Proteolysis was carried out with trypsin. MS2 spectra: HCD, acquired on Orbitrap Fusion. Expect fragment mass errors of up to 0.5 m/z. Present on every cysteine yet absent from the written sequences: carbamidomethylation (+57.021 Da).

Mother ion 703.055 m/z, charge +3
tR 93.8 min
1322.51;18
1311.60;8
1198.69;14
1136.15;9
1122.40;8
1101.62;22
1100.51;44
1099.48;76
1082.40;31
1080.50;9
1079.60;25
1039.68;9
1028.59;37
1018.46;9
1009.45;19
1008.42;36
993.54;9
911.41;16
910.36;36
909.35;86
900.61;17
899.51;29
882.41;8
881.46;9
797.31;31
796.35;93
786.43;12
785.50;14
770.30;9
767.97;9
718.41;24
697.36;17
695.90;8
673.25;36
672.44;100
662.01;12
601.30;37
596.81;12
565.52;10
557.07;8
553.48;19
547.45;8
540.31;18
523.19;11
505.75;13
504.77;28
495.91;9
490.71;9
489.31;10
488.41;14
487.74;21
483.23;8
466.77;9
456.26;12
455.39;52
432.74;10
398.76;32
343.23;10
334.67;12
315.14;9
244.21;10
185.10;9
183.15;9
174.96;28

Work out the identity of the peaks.
174.96: y1+ +R; 488.41: y4+ +ALE; 601.30: y5+ +L; 672.44: y6+ +A; 785.50: y7+ +I; 899.51: y8+ +N; 1028.59: y9+ +E; 1099.48: y10+ +A; 1198.69: y11+ +V; 1311.60: y12+ +L; 334.67: b6++; 796.35: b7+ +Q; 398.76: b7++; 909.35: b8+ +L; 455.39: b8++; 1008.42: b9+ +V; 504.77: b9++; 1079.60: b10+ +A; 540.31: b10++; 1322.51: b12+ +EN; 662.01: b12++; 718.41: b13++ +I; 495.91: b9-H2O++; 881.46: y8-H2O+ or a8+; 697.36: prec-H2O+++; 673.25: y6+ iso1; 797.31: b7+ iso1; 900.61: y8+ iso1; 910.36: b8+ iso1; 1009.45: b9+ iso1; 1080.50: b10+ iso1; 1100.51: y10+ iso1

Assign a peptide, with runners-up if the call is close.
RPEVDAQLVAENIALALER (99%)

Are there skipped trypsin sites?
Missed cleavages: none.

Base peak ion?
Ion: y6+. m/z: 672.44. Corresponds to the last 6 residues (ALALER), charge 1+.